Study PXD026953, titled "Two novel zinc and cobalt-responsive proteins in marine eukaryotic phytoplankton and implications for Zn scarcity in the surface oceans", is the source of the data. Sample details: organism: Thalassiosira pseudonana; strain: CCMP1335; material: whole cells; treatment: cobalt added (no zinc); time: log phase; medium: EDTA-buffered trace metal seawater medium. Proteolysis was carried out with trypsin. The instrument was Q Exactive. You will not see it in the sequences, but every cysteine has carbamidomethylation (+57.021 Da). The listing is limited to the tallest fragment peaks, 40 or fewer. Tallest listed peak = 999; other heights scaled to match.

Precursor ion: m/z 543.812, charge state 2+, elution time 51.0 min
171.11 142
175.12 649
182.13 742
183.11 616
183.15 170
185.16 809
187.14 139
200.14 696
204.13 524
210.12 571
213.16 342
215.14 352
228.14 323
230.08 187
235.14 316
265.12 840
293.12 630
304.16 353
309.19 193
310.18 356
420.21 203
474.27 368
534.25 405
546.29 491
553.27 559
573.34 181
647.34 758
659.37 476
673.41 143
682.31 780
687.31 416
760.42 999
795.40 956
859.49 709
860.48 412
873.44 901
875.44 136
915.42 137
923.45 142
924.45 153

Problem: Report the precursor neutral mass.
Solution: Neutral mass: 1085.609 Da; formula: (m/z − 1.00728) × 2.

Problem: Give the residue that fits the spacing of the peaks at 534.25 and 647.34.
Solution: The residue mass of leucine or isoleucine (L/I) is 113.08, which matches the gap of 113.09.

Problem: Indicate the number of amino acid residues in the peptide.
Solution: 10 residues in total.

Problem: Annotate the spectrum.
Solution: {"a2": 200.14, "y2": 204.13, "b2-H2O": 210.12, "b2": 228.14, "b3-H2O": 309.19, "b3-NH3": 310.18, "y4": 420.21, "y5": 534.25, "y6": 647.34, "y7": 760.42, "y8": 859.49}

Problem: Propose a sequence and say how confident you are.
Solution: QVVILNTDGK
Conf.: 99%

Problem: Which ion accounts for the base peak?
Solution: m/z 760.42, ion y7, the last 7 residues (ILNTDGK), charge 1+.

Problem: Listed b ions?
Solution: b2.

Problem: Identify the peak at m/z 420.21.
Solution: The ion y4 gives the peak at m/z 420.21; it corresponds to the last 4 residues (TDGK), charge 1+.

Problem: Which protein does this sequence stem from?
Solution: Vacuolar protein 14 C-terminal Fig4-binding domain-containing protein (THAPSDRAFT_21114, B8BTE1, Thalassiosira pseudonana), residues 1653 to 1662.